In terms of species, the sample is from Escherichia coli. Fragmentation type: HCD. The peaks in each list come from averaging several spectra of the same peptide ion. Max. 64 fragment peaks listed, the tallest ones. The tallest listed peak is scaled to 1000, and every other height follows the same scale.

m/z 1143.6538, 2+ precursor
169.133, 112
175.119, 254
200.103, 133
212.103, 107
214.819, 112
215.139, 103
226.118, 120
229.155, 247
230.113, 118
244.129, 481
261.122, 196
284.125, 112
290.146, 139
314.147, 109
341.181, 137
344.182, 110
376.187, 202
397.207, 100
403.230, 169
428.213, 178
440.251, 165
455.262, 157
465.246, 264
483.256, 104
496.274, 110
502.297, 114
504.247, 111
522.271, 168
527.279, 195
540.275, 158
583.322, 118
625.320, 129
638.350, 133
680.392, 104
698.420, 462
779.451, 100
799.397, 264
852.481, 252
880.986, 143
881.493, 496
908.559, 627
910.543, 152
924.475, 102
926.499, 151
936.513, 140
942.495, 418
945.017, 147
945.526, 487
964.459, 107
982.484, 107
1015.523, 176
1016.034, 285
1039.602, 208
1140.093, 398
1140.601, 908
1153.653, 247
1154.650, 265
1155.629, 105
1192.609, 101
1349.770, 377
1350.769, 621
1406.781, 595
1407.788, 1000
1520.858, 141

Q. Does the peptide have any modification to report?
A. No, nothing to report.

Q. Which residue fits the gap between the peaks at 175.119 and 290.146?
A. Gap 115.027: aspartate (D), residue mass 115.027.

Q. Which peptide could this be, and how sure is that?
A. AVVKAGPGSLGPVNMPIPVVIDR
Chance of being right: 0.99

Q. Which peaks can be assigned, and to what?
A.
175.12: y1
290.15: y2
403.23: y3
502.30: y4
698.42: y6
908.56: y8
1039.60: y9
1153.65: y10
1349.77: y12
1406.78: y13
880.99: y17++
945.02: y19++
936.51: y19-NH3++
212.10: int(GPG)
226.12: int(AGP)
1154.65: y10 iso1
1350.77: y12 iso1
1407.79: y13 iso1

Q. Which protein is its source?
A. Proline--tRNA ligase (proS, P16659), residues 329 to 351.